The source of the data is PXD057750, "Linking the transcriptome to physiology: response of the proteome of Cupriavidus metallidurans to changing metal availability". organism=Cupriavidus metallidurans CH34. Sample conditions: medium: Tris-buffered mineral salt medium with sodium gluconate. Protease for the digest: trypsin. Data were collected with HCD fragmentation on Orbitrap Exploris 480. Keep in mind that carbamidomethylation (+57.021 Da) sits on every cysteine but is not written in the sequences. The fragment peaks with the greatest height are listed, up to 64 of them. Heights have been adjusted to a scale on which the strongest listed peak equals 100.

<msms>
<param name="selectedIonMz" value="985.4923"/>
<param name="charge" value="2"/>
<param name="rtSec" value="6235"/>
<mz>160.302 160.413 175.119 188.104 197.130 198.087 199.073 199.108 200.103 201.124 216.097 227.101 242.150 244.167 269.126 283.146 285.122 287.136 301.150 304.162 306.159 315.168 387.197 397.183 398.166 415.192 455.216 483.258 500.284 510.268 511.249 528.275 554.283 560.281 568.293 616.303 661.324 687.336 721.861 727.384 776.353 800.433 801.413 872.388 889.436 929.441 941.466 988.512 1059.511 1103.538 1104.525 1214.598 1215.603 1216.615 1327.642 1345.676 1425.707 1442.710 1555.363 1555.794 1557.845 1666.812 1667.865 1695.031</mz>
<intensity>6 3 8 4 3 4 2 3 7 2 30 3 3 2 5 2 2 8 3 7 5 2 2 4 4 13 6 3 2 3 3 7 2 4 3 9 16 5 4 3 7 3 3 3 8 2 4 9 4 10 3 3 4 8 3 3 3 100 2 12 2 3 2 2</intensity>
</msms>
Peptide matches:
#1 NTAQLPELDVLDTGAGAER: almost certain, 99%
PTMs: none
Formula: C82H136N24O32
Mass error: -2.6 ppm
Intensity explained: 79%
Bond coverage: 14 of 18
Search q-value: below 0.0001
Source protein: Type III pantothenate kinase (coaX, Q1LSB6)
Location: 182-200
Explained peaks: 1442.710 [y14], 216.097 [b2], 661.324 [y7], 415.192 [b4], 1555.794 [y15], 1103.538 [y11], 988.512 [y10], 175.119 [y1], 889.436 [y9], 287.136 [b3], 1216.615 [y12], 304.162 [y2], 528.275 [b5], 200.103 [internal AQ], 776.353 [y8], 455.216 [internal PELD], 269.126 [b3-H2O], 721.861 [y14²⁺], 188.104 [a2], 397.183 [b4-H2O], 398.166 [b4-NH3], 560.281 [y6], 198.087 [b2-H2O], 1666.812 [b17], 511.249 [b5-NH3], 1327.642 [y13-H2O], 227.101 [internal PE], 301.150 [internal TAQ], 1345.676 [y13], 1425.707 [y14-NH3], 242.150 [internal QL], 199.108 [internal PE-CO], 510.268 [b5-H2O], 500.284 [a5], 199.073 [b2-NH3], 554.283 [internal PELDV], 387.197 [a4]